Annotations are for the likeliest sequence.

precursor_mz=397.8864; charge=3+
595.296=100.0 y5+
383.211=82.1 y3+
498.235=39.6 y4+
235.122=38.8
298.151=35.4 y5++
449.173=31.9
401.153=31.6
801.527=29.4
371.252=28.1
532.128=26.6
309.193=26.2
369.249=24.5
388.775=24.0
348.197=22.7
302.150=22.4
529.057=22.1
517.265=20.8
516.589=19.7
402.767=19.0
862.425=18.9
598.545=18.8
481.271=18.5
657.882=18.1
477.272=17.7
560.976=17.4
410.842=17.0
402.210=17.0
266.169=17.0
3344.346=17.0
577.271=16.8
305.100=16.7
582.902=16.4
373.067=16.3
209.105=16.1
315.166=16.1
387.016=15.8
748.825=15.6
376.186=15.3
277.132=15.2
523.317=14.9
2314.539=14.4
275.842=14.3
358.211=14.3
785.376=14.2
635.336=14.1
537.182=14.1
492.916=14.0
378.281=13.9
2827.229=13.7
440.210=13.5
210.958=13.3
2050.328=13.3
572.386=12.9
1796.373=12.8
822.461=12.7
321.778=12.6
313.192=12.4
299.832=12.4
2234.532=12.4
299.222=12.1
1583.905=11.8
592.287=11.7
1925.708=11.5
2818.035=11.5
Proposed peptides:
1) EALLAVPDAHR: 90%
Mods: none
Calculated monoisotopic mass: 1190.6408 Da
Error: -2.8 ppm
Intensity explained: 20%
Bond coverage: 3 of 10
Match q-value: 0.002
Neutral mass: 1190.637 Da
Order taken from the database: E1-V6, A9-R11

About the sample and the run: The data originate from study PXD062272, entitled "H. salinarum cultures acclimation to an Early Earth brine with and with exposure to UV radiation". Derived from Halobacterium salinarum NRC-1. Sample conditions: strain: NRC-1; material: cell envelope extract; extract: cell envelope proteins, tryptic digest. Proteolysis: trypsin. Acquisition instrument: maXis.